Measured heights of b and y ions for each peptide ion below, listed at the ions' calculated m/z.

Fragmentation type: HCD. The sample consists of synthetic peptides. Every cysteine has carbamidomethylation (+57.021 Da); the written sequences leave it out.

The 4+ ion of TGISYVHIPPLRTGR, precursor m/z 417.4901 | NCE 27
159.076	18	b2
175.119	3	y1
272.160	2	b3
349.545	23	y9+++
350.217	9	y6++
379.695	2	b7++
382.568	15	y10+++
398.743	84	y7++
436.923	17	y11+++
455.285	41	y8++
465.933	100	y12+++
503.628	46	y13+++
522.635	86	y14+++
523.815	67	y9++
573.349	34	y10++
654.880	16	y11++
698.396	52	y12++
758.383	1	b7
796.479	13	y7

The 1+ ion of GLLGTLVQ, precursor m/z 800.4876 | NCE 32
147.076	94	y1
171.113	19	b2
246.145	85	y2
284.197	62	b3
341.218	27	b4
359.229	21	y3
442.266	100	b5
460.277	12	y4
555.350	54	b6
654.419	21	b7

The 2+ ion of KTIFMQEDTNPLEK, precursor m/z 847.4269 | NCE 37
147.113	23	y1
230.150	15	b2
276.155	30	y2
343.234	9	b3
389.239	11	y3
486.292	100	y4
490.302	7	b4
600.335	14	y5
621.343	11	b5
701.383	12	y6
749.401	6	b6
816.410	10	y7
878.444	4	b7
945.452	14	y8
993.471	11	b8
1073.511	7	y9
1094.519	9	b9
1204.551	14	y10
1208.562	20	b10
1351.620	10	y11
1464.704	3	y12

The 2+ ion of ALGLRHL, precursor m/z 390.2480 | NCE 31
132.102	3	y1
185.128	8	b2
242.150	2	b3
269.161	9	y2
298.187	8	y5++
354.729	13	y6++
355.234	4	b4
425.262	5	y3
511.335	4	b5
538.346	6	y4
595.367	100	y5
648.394	2	b6
708.452	9	y6

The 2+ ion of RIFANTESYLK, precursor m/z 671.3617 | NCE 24
147.113	57	y1
260.197	38	y2
423.260	11	y3
460.235	7	b8++
510.292	26	y4
703.389	6	b6
832.431	47	b7
919.463	53	b8
1082.526	100	b9
1185.615	7	y10
1195.611	91	b10

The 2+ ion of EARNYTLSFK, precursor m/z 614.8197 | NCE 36
147.113	100	y1
294.181	69	y2
357.188	10	b3
368.175	6	b6++
381.213	46	y3
471.231	7	b4
494.297	11	y4
550.298	21	y9++
595.345	7	y5
634.294	14	b5
735.342	54	b6
758.408	6	y6
848.426	46	b7
872.451	6	y7
935.458	85	b8
1082.526	22	b9

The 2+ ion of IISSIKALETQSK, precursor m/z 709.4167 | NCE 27
147.113	11	y1
227.175	26	b2
234.145	19	y2
314.207	3	b3
362.203	4	y3
401.239	9	b4
452.759	2	y8++
463.251	19	y4
478.295	3	b9++
514.324	3	b5
552.817	11	y10++
592.294	14	y5
596.333	100	y11++
642.419	3	b6
652.875	30	y12++
705.378	15	y6
713.456	11	b7
776.415	47	y7
826.540	10	b8
904.510	50	y8
955.582	15	b9
1017.594	15	y9
1104.626	9	y10
1184.688	9	b11
1191.658	62	y11

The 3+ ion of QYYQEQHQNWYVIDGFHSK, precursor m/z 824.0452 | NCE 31
147.113	4	y1
234.145	24	y2
292.129	51	b2
371.204	52	y3
402.206	4	y7++
455.193	20	b3
489.209	3	b7++
518.272	6	y4
575.294	72	y5
610.260	5	b9++
690.321	72	y6
703.300	11	b10++
803.405	100	y7
815.892	20	y13++
902.473	91	y8
944.442	6	y15++
1008.472	11	y16++
1065.536	63	y9
1090.003	25	y17++
1219.513	4	b9
1251.616	20	y10
1365.659	10	y11

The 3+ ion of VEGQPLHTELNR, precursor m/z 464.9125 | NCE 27
175.119	2	y1
229.118	28	b2
286.140	2	b3
289.162	1	y2
385.201	16	y6++
402.246	3	y3
414.198	1	b4
441.743	3	y7++
490.270	100	y8++
531.289	4	y4
582.810	85	y10++
632.336	17	y5
647.331	65	y11++
769.395	16	y6
882.479	3	y7
979.532	24	y8

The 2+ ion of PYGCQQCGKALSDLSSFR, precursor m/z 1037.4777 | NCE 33
175.119	24	y1
261.123	18	b2
318.145	16	b3
322.187	5	y2
409.219	15	y3
478.175	20	b4
496.251	24	y4
606.234	16	b5
609.336	100	y5
670.835	4	y12++
724.362	18	y6
734.293	16	b6
811.394	55	y7
878.909	11	y15++
894.323	9	b7
907.420	40	y16++
924.479	45	y8
988.951	25	y17++
995.516	85	y9
1079.440	15	b9
1123.611	16	y10
1150.477	13	b10
1180.632	65	y11
1263.561	9	b11
1340.663	65	y12
1465.620	9	b13
1468.721	35	y13
1596.780	15	y14
1756.811	4	y15
1813.832	9	y16
1976.895	4	y17

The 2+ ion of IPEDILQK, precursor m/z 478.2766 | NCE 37
147.113	36	y1
211.144	8	b2
275.171	36	y2
340.187	2	b3
388.255	45	y3
421.735	84	y7++
455.214	100	b4
501.340	27	y4
568.298	36	b5
616.366	47	y5
745.409	61	y6
842.462	37	y7